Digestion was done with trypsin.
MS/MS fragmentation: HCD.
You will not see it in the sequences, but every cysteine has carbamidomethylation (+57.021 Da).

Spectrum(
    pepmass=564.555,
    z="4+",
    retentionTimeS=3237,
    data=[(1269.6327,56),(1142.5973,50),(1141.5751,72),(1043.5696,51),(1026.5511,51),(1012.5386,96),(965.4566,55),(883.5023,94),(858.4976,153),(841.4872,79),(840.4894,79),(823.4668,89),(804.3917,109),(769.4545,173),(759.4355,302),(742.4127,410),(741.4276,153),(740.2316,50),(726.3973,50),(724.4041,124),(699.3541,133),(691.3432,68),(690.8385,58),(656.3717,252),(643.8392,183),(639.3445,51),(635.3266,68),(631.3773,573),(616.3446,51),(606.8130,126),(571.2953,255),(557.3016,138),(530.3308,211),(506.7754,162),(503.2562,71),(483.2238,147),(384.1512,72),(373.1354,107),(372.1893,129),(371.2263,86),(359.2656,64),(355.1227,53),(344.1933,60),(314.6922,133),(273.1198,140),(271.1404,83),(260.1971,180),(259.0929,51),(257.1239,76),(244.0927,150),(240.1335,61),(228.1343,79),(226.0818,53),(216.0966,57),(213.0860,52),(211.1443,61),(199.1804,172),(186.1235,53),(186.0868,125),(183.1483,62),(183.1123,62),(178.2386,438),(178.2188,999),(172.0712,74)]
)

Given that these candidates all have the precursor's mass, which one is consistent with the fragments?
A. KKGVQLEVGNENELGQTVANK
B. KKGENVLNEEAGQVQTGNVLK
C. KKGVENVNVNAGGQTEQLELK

Candidate B, KKGENVLNEEAGQVQTGNVLK. Matching the b and y ions to the spectrum gives 0 for A, 19 for B and 3 for C.

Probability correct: 0.99
Fragment annotation: 260.1971 y2 +LK | 359.2656 y3 +V | 530.3308 y5 +GN | 631.3773 y6 +T | 759.4355 y7 +Q | 858.4976 y8 +V | 1043.5696 y10 +GQ | 557.3016 b5 | 656.3717 b6 +V | 769.4545 b7 +L | 883.5023 b8 +N | 1012.5386 b9 +E | 506.7754 b9(2+) | 1141.5751 b10 +E | 571.2953 b10(2+) | 606.8130 b11(2+) +A | 1269.6327 b12 +G | 635.3266 b12(2+) | 699.3541 b13(2+) +Q | 741.4276 y7-H2O | 742.4127 y7-NH3 | 840.4894 y8-H2O | 841.4872 y8-NH3 | 1026.5511 y10-NH3 | 639.3445 b6-NH3 | 690.8385 b13-NH3(2+) | 804.3917 b15-NH3(2+) | 172.0712 internal GN | 186.0868 internal GQ | 186.1235 internal KG | 216.0966 internal EN-CO | 226.0818 internal EN-H2O | 228.1343 internal LN | 244.0927 internal EN | 257.1239 internal AGQ | 259.0929 internal EE | 271.1404 internal GNV | 273.1198 internal TGN | 355.1227 internal NEE-H2O | 372.1893 internal TGNV | 373.1354 internal NEE | 691.3432 b13-NH3(2+) isotope